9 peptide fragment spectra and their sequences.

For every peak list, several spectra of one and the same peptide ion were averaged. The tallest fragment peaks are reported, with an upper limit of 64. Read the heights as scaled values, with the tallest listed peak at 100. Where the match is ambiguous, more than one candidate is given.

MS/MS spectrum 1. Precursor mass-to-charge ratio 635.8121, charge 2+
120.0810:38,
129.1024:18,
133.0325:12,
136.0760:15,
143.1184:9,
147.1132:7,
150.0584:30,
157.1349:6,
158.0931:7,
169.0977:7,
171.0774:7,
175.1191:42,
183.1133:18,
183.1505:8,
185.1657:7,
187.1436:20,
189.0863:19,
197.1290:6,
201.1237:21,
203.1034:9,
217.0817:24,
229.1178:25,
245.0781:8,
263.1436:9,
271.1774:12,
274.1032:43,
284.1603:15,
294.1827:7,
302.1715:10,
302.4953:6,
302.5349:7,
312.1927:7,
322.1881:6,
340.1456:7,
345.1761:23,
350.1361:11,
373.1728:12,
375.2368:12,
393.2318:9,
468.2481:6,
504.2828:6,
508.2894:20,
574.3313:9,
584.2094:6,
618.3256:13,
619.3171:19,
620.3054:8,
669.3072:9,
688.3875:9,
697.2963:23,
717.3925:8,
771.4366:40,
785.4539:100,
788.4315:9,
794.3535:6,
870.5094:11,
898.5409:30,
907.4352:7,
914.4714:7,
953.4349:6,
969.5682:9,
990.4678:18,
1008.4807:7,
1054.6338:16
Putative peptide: LDEAMHPLTLM
Confidence: secure, 99%
Modifications: none; Explained intensity: 18%
Identified fragments:
150.0584	y1
263.1436	y2
574.3313	y5
229.1178	b2
697.2963	b6
794.3535	b7
907.4352	b8
1008.4807	b9
340.1456	b3-H2O
990.4678	b9-H2O
201.1237	a2
669.3072	a6

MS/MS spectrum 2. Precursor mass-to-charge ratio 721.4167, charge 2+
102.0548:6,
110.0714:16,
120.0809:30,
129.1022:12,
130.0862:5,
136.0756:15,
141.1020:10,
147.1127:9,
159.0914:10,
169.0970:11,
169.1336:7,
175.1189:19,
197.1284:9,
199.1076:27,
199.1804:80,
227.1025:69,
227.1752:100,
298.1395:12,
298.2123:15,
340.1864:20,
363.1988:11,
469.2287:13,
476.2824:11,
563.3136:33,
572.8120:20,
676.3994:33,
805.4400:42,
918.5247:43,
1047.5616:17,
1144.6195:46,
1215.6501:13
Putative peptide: LLAPEIELSLSTR
Confidence: secure, 99%
Modifications: none; Explained intensity: 85%
Identified fragments:
175.1189	y1
363.1988	y3
476.2824	y4
563.3136	y5
676.3994	y6
805.4400	y7
918.5247	y8
1047.5616	y9
1144.6195	y10
572.8120	y10^2+
1215.6501	y11
227.1752	b2
298.2123	b3
199.1804	a2
141.1020	int. AP-CO
169.0970	int. AP
199.1076	int. PE-CO
227.1025	int. PE
298.1395	int. APE
340.1864	int. PEI
469.2287	int. PEIE
102.0548	immonium E

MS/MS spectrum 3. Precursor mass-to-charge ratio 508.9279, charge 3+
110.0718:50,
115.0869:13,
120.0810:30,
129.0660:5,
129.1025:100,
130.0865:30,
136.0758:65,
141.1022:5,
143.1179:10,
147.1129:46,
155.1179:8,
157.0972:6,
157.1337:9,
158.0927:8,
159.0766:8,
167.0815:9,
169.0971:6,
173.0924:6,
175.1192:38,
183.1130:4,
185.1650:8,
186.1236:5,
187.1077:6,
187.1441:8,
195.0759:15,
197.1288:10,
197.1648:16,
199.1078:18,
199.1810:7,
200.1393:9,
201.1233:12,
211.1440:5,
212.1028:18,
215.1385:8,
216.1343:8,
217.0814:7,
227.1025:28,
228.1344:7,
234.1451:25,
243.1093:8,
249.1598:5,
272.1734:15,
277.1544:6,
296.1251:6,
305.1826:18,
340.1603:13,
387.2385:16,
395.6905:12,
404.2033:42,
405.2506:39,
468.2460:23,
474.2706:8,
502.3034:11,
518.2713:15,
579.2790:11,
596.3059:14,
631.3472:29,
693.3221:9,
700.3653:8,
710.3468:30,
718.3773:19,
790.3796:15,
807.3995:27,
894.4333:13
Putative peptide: KYLPESPNQYASK
Confidence: secure, 99%
Modifications: none; Explained intensity: 67%
Identified fragments:
147.1129	y1
234.1451	y2
305.1826	y3
468.2460	y4
596.3059	y5
710.3468	y6
807.3995	y7
404.2033	y7^2+
894.4333	y8
405.2506	b3
502.3034	b4
631.3472	b5
718.3773	b6
129.1025	y1-H2O
130.0865	y1-NH3
216.1343	y2-H2O
579.2790	y5-NH3
693.3221	y6-NH3
790.3796	y7-NH3
395.6905	y7-NH3^2+
387.2385	b3-H2O
700.3653	b6-H2O
159.0766	int. AS
199.1078	int. PE-CO
211.1440	int. LP
212.1028	int. PN
217.0814	int. ES
227.1025	int. PE
243.1093	int. NQ
249.1598	int. YL-CO
277.1544	int. YL
340.1603	int. PNQ
136.0758	immonium Y

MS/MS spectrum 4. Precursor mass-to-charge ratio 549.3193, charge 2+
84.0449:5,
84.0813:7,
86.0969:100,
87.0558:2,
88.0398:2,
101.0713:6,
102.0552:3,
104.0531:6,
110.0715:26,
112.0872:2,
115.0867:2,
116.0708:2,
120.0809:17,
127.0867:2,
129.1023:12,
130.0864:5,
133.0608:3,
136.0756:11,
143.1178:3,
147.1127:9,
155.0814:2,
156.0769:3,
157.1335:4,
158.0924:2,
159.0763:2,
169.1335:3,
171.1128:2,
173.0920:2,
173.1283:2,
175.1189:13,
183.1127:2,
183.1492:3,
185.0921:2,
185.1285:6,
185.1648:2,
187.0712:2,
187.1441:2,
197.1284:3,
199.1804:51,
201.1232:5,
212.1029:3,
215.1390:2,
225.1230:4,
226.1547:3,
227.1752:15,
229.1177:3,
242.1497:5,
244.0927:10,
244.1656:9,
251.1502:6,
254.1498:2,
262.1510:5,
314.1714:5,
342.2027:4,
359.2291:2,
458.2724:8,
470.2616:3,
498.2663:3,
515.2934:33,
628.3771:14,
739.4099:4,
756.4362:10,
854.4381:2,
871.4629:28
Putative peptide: LIDQLGPVSR
Confidence: secure, 99%
Modifications: none; Explained intensity: 67%
Identified fragments:
175.1189	y1
262.1510	y2
458.2724	y4
515.2934	y5
628.3771	y6
756.4362	y7
871.4629	y8
227.1752	b2
342.2027	b3
470.2616	b4
158.0924	y1-NH3
498.2663	y5-NH3
739.4099	y7-NH3
854.4381	y8-NH3
199.1804	a2
127.0867	int. GP-CO
143.1178	int. LG-CO
155.0814	int. GP
169.1335	int. PV-CO
171.1128	int. LG
197.1284	int. PV
201.1232	int. ID-CO
229.1177	int. ID
242.1497	int. QL
244.0927	int. DQ
254.1498	int. GPV
84.0449	immonium Q-NH3
86.0969	immonium L/I
88.0398	immonium D
101.0713	immonium Q
112.0872	immonium R-NH3

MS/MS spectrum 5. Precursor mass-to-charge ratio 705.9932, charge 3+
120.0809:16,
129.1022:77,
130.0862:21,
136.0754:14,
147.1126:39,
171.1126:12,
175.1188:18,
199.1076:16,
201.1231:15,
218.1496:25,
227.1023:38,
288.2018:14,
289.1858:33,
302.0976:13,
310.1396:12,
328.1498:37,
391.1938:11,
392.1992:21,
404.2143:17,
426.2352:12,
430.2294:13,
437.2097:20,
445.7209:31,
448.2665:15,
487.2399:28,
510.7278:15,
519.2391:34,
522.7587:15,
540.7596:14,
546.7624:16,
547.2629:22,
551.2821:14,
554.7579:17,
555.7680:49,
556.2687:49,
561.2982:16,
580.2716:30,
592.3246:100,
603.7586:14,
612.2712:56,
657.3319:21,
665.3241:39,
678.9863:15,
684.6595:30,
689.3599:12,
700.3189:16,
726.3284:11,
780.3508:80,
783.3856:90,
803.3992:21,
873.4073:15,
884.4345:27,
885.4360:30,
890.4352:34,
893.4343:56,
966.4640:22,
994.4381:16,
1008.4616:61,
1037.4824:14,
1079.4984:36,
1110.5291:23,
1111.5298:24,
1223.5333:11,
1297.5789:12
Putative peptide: KYRPETDM(+15.99)ADLDNFDAAK
Confidence: secure, 99%
Modifications: oxidation on M8; Explained intensity: 57%
Identified fragments:
147.1126	y1
218.1496	y2
289.1858	y3
404.2143	y4
551.2821	y5
665.3241	y6
780.3508	y7
893.4343	y8
1008.4616	y9
1079.4984	y10
994.4381	y17^2+
448.2665	b3
890.4352	b7
445.7209	b7^2+
519.2391	b8^2+
554.7579	b9^2+
1223.5333	b10
612.2712	b10^2+
726.3284	b12^2+
129.1022	y1-H2O
130.0862	y1-NH3
201.1231	y2-NH3
657.3319	b5-NH3
873.4073	b7-NH3
437.2097	b7-NH3^2+
510.7278	b8-NH3^2+
603.7586	b10-NH3^2+
684.6595	prec-CH4SO^3+
700.3189	prec-NH3^3+
199.1076	int. PE-CO
227.1023	int. PE
310.1396	int. PET-H2O
328.1498	int. PET
120.0809	immonium F
136.0754	immonium Y

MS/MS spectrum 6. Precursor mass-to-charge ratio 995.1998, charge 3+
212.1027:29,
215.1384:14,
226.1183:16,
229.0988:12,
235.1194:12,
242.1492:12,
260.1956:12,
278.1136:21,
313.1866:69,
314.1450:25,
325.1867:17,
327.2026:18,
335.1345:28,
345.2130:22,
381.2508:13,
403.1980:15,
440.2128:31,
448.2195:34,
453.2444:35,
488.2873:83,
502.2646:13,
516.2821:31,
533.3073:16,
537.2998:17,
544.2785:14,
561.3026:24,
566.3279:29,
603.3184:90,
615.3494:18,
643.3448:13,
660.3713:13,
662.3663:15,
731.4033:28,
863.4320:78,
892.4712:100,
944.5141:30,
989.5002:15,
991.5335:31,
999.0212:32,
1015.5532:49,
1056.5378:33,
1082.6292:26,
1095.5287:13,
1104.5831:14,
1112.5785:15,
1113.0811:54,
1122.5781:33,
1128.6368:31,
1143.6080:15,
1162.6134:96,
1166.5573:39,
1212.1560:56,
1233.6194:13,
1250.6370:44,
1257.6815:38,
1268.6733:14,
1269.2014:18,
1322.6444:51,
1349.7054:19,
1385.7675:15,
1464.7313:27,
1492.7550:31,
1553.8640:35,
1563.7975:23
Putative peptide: LGYNLVVLDSQNNPAKELANVQDLTVR
Confidence: secure, 99%
Modifications: none; Explained intensity: 34%
Identified fragments:
731.4033	y6
944.5141	y8
1015.5532	y9
1128.6368	y10
1257.6815	y11
1385.7675	y12
1553.8640	y14
999.0212	y18^2+
1056.5378	y19^2+
1113.0811	y20^2+
1162.6134	y21^2+
1212.1560	y22^2+
448.2195	b4
561.3026	b5
660.3713	b6
544.2785	b5-NH3
643.3448	b6-NH3
533.3073	a5
327.2026	int. NLV
335.1345	int. GYN

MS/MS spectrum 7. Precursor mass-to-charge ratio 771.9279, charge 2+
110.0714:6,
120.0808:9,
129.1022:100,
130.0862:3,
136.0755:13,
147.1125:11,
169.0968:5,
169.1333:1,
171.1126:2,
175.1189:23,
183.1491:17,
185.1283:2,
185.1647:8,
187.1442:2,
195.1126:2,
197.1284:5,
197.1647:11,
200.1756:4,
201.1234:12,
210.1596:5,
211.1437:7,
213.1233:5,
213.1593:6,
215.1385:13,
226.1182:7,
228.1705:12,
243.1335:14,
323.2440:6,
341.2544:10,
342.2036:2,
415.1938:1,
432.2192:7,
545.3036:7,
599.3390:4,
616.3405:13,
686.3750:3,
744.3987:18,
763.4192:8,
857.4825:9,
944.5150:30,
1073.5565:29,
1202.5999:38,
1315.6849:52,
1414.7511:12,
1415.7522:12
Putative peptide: KVIEESLQALQER
Confidence: secure, 99%
Modifications: none; Explained intensity: 65%
Identified fragments:
175.1189	y1
432.2192	y3
545.3036	y4
616.3405	y5
744.3987	y6
857.4825	y7
944.5150	y8
1073.5565	y9
1202.5999	y10
1315.6849	y11
1414.7511	y12
228.1705	b2
341.2544	b3
599.3390	b5
686.3750	b6
415.1938	y3-NH3
210.1596	b2-H2O
211.1437	b2-NH3
323.2440	b3-H2O
200.1756	a2
763.4192	prec-NH3^2+
185.1283	int. AL
185.1647	int. VI-CO
201.1234	int. SL
213.1593	int. VI
215.1385	int. IE-CO
243.1335	int. IE
342.2036	int. VIE
1415.7522	y12 isotope

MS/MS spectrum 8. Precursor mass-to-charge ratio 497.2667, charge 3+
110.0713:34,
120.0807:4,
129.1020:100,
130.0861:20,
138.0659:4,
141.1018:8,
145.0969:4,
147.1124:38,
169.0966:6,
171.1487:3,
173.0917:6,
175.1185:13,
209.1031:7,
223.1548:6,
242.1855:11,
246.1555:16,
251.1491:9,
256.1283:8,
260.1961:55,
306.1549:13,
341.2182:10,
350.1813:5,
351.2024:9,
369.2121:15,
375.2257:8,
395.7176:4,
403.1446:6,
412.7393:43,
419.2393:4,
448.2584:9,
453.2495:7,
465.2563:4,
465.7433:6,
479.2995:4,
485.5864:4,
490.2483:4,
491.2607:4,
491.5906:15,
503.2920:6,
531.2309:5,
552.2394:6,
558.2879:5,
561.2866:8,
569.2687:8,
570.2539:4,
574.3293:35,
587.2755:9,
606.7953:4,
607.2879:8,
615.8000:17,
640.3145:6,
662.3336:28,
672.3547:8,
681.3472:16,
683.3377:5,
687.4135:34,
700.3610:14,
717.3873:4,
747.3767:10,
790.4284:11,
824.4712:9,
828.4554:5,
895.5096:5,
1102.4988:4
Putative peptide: KGNEGTIKTADDLK
Confidence: secure, 99%
Modifications: none; Explained intensity: 52%
Identified fragments:
147.1124	y1
260.1961	y2
375.2257	y3
490.2483	y4
561.2866	y5
662.3336	y6
790.4284	y7
395.7176	y7^2+
681.3472	y13^2+
587.2755	b6
700.3610	b7
828.4554	b8
465.2563	b9^2+
558.2879	b11^2+
615.8000	b12^2+
129.1020	y1-H2O
130.0861	y1-NH3
242.1855	y2-H2O
169.0966	b2-NH3
569.2687	b6-H2O
570.2539	b6-NH3
683.3377	b7-NH3
606.7953	b12-H2O^2+
607.2879	b12-NH3^2+
491.2607	prec-H2O^3+
491.5906	prec-NH3^3+
403.1446	int. TADD

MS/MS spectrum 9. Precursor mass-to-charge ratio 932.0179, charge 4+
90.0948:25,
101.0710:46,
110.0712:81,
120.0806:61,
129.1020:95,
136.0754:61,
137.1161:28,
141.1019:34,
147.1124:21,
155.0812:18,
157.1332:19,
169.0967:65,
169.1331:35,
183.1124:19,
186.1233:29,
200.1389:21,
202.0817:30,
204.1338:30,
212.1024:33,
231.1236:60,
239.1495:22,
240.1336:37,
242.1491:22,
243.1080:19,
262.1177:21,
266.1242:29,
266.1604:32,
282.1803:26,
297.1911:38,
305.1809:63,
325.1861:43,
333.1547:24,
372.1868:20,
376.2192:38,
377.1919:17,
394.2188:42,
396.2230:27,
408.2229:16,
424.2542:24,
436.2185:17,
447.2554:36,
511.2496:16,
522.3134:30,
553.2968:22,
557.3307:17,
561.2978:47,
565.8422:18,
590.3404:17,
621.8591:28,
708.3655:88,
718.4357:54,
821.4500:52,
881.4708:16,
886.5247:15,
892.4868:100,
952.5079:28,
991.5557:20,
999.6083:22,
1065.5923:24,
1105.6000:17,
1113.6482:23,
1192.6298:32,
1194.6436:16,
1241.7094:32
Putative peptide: KHQKPVPALNQPGGIVEKEAAIQVSNVAIFNAATGK
Confidence: secure, 99%
Modifications: none; Explained intensity: 74%
Identified fragments:
147.1124	y1
204.1338	y2
305.1809	y3
376.2192	y4
447.2554	y5
561.2978	y6
708.3655	y7
821.4500	y8
892.4868	y9
991.5557	y10
1105.6000	y11
553.2968	y11^2+
1192.6298	y12
266.1604	b2
394.2188	b3
522.3134	b4
718.4357	b6
886.5247	b8
999.6083	b9
1113.6482	b10
557.3307	b10^2+
1241.7094	b11
129.1020	y1-H2O
186.1233	y2-H2O
377.1919	b3-NH3
141.1019	int. PA-CO
155.0812	int. PG
169.0967	int. PA
202.0817	int. SN
212.1024	int. PGG
242.1491	int. IQ
243.1080	int. NQ
262.1177	int. FN
266.1242	int. HQ
282.1803	int. PAL
325.1861	int. PGGI
333.1547	int. FNA
372.1868	int. SNVA
396.2230	int. PALN
424.2542	int. PGGIV
101.0710	immonium Q
110.0712	immonium H
120.0806	immonium F

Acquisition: Sample source (organism): Escherichia coli. Fragmentation used: HCD.